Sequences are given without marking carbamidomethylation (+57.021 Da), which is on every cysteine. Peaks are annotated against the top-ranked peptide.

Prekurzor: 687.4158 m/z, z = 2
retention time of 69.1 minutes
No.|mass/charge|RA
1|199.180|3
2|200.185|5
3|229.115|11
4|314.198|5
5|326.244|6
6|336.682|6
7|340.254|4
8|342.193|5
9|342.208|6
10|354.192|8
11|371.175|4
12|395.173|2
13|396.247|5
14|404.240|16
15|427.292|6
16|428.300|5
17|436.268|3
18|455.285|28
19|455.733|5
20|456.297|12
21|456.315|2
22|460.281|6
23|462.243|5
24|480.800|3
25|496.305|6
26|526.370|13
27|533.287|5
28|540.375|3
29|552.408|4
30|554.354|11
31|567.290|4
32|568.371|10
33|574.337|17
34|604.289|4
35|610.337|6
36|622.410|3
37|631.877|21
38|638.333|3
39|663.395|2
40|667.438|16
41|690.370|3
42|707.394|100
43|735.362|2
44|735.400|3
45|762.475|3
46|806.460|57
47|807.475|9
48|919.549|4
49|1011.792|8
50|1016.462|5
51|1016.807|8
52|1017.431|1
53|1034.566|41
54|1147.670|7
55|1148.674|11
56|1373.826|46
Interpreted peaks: 199.180 a2, 340.254 b3, 342.208 y3-NH3, 427.292 a4, 455.285 b4, 460.281 y8 2+, 462.243 PNHI internal, 496.305 y4, 540.375 a5, 568.371 b5, 574.337 y10 2+, 610.337 y5, 667.438 b6, 690.370 y6-NH3, 707.394 y6, 806.460 y7, 919.549 y8, 1034.566 y9, 1147.670 y10, 1373.826 prec
Suggested sequence: LLIDIVPNHIAR (likely, 70%); alternatively LIIDIVPNHIAR (long shot, 25%)
The I/L forms fit the peaks equally well.

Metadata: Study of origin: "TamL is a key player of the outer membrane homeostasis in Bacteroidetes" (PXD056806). Sample: Flavobacterium johnsoniae. The sample: medium: CYE medium. Digestion protease: trypsin. MS used: timsTOF Pro.